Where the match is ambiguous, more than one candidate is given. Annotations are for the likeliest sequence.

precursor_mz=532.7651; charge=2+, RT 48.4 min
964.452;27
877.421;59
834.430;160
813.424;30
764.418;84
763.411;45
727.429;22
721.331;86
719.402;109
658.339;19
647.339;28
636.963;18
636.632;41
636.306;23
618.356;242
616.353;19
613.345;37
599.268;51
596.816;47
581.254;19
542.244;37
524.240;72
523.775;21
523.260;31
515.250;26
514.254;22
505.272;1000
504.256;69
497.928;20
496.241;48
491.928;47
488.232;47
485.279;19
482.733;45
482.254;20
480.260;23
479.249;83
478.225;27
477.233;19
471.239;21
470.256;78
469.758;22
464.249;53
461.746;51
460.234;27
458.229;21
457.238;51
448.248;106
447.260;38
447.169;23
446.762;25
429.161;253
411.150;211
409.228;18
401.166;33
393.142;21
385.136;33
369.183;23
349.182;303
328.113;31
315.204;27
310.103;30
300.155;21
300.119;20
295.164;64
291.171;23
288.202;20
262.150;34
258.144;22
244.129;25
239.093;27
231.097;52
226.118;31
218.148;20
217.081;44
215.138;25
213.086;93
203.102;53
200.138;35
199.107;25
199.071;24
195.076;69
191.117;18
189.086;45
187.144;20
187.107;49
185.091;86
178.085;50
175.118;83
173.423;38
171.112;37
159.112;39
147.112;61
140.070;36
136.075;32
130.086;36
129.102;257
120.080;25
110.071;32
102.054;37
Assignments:
y_1 +R	175.118
y_2 +S	262.150
y_3 +S	349.182
y_4 +V	448.248
y_5 +G	505.272
y_6 +L	618.356
y_7 +T	719.402
y_8 +D	834.430
b_2 +ET	231.097
b_4 +DT	447.169
b_2-H2O	213.086
b_3-H2O	328.113
b_4-H2O	429.161
b_5-H2O	542.244
b_6-H2O	599.268
a_1	102.054
a_2	203.102
int VS-CO	159.112
int LG	171.112
int VS	187.107
int TL-CO	187.144
int TD-CO	189.086
int TD-H2O	199.071
int TL	215.138
int TD	217.081
int GVS-H2O	226.118
int GVS	244.129
Putative peptide: ETDTLGVSSR
P(correct): 99%
Modified residues: none | Molecular formula: C42H73N13O19 | Calculated monoisotopic mass: 1063.5146 Da | Mass error: +1.0 ppm | Cleavages seen: 8 of 9

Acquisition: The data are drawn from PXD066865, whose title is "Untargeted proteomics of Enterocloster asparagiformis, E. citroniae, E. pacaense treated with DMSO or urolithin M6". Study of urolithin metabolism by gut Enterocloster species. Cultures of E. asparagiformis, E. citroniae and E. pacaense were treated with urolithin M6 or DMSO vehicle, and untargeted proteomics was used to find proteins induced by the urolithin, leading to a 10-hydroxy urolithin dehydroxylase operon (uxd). Experimental condition: material: cell lysate; treatment: vehicle (DMSO); time: 4 h. Proteins were proteolysed with trypsin. The measurements were made on Orbitrap Fusion.